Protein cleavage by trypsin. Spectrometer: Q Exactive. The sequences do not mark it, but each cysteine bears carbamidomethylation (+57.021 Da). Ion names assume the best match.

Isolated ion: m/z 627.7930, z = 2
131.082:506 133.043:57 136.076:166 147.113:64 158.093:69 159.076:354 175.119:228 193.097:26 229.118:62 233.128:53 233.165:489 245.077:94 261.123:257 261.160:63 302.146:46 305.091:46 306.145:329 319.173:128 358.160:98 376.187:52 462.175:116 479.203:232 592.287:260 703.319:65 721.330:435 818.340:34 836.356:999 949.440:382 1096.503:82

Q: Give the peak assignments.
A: [(131.082, "a2"), (133.043, "immonium C(cam)"), (158.093, "y1-NH3"), (159.076, "b2"), (175.119, "y1"), (229.118, "int. ID"), (233.165, "int. FI-CO"), (245.077, "int. DE"), (261.160, "int. FI"), (302.146, "y3-NH3"), (305.091, "int. CGS"), (306.145, "b3"), (319.173, "y3"), (358.160, "int. IDE"), (376.187, "int. FID"), (462.175, "y4-NH3"), (479.203, "y4"), (592.287, "y5"), (703.319, "y6-H2O"), (721.330, "y6"), (818.340, "y7-H2O"), (836.356, "y7"), (949.440, "y8"), (1096.503, "y9")]

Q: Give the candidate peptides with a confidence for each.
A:
1) SAFIDELCGSR (very strong, 99%)

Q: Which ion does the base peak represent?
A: m/z: 836.356 | Ion: y7 | Description: the last 7 residues (DELCGSR), charge 1+